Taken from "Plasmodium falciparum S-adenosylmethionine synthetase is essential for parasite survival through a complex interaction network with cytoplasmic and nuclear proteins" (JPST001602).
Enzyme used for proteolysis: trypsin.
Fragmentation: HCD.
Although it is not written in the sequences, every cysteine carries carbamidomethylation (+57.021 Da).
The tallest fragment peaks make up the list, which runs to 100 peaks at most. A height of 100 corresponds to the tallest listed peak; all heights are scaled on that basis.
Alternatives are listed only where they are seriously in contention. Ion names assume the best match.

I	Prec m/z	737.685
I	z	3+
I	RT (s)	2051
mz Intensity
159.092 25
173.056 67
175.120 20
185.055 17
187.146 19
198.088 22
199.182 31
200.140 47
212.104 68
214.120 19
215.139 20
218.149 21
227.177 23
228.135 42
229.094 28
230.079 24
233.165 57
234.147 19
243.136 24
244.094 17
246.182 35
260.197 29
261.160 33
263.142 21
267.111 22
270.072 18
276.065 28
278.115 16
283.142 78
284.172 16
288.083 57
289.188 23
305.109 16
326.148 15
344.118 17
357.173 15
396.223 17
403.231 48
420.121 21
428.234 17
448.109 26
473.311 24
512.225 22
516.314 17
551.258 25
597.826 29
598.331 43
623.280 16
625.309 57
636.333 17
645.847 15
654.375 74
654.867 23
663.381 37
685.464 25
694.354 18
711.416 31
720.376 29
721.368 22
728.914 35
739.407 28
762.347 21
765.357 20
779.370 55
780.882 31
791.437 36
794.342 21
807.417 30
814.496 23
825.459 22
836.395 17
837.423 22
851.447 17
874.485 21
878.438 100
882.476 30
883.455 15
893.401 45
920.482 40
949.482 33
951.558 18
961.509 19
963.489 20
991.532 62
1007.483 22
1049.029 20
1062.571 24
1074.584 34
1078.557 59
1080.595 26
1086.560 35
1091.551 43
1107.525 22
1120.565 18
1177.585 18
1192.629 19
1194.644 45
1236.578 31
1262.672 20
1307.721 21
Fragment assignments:
y2 246.182
y4 473.311
y6 685.464
y7 814.496
y8 951.558
y9 1080.595
y10 1194.644
y10²⁺ 597.826
y11 1307.721
y11²⁺ 654.375
y15²⁺ 882.476
b2 173.056
b3 288.083
b4 448.109
y11-NH3²⁺ 645.847
b3-H2O 270.072
a4 420.121
y10²⁺ M+1 598.331
Suggested sequence: N[+0.9840]GDCDNNLLNEHELVNIVK (confidence 95%)
PTMs: deamidation on N1
Matched intensity: 20%
Neutral mass: 2210.033 Da
Order not shown by the fragments: N1-G2, D5-L8, L14-V15, N16-I17, V18-K19